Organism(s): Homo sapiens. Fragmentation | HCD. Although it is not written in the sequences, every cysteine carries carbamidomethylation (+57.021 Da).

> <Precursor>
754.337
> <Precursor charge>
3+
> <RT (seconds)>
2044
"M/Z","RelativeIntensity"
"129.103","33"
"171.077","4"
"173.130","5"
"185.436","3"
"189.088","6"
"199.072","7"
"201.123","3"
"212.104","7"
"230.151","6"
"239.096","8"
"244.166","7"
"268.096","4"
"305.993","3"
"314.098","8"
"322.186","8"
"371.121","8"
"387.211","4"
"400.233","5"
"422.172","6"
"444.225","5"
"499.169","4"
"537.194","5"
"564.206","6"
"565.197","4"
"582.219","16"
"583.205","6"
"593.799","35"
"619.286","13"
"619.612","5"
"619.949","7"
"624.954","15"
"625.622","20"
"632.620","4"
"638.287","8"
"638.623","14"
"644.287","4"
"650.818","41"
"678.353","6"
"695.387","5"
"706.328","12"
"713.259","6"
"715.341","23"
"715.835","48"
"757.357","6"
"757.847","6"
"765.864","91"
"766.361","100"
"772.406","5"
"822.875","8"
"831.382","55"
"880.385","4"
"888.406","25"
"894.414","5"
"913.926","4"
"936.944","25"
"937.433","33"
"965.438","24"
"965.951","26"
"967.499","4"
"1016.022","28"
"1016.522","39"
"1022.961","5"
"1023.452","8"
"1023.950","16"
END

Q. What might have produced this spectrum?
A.
1) ESDGPNMTENGLEDESRPQR - 99%

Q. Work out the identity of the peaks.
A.
189.09,a2
199.07,b2-H2O
212.10,PN internal
314.10,b3-H2O
322.19,y5 2+
371.12,b4-H2O
400.23,y3
444.23,y7 2+
582.22,b6-H2O
583.21,b6-NH3
593.80,y10 2+
650.82,y11 2+
706.33,y12-H2O 2+
713.26,b7-H2O
715.34,y12 2+
757.36,y13-NH3 2+
765.86,y13 2+
766.36,y13 2+ isotope
772.41,y6
822.88,y14-NH3 2+
831.38,y14 2+
888.41,y15 2+
936.94,y16 2+
965.44,y17 2+
1022.96,y18 2+